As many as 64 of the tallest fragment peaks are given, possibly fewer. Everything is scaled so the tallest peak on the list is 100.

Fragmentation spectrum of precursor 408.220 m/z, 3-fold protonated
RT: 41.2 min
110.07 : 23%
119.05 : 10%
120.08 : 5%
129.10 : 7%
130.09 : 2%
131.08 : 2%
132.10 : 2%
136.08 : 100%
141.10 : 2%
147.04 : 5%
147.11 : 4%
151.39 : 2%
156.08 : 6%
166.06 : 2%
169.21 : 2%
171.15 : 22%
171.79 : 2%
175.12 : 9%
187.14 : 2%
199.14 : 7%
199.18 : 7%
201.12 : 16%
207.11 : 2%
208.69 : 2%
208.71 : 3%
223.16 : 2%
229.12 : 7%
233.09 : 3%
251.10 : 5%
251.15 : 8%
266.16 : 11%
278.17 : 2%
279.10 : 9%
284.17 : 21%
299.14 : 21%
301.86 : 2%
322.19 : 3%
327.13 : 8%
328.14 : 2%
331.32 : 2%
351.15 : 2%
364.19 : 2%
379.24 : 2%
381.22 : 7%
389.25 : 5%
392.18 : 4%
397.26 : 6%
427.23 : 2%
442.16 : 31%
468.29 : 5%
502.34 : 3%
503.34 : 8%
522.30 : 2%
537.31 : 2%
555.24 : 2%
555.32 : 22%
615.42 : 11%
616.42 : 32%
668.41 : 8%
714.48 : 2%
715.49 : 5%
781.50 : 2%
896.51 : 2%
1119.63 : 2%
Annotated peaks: 147.11 [y1+]; 284.17 [y2+]; 397.26 [y3+]; 468.29 [y4+]; 555.32 [y5+]; 278.17 [y5++]; 668.41 [y6+]; 781.50 [y7+]; 896.51 [y8+]; 327.13 [b2+]; 442.16 [b3+]; 555.24 [b4+]; 129.10 [y1-H2O+]; 130.09 [y1-NH3+]; 266.16 [y2-H2O+]; 379.24 [y3-H2O+]; 537.31 [y5-H2O+]; 299.14 [a2+]; 201.12 [int. IS]; 223.16 [int. LH-CO]; 229.12 [int. DL]; 251.10 [int. YD-CO]; 251.15 [int. LH]; 279.10 [int. YD]; 322.19 [int. ALH]; 392.18 [int. YDL]; 110.07 [imm(H)]; 136.08 [imm(Y)]
Potential peptides:
- YYDLISALHK (confidence 99%)
Modifications: none; Chemical formula: C58H87N13O16; Calculated monoisotopic mass: 1221.6394 Da; Bond coverage: 8 of 9; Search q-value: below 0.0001

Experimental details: The peptides come from proteins digested with trypsin. These are HCD spectra acquired on Q Exactive.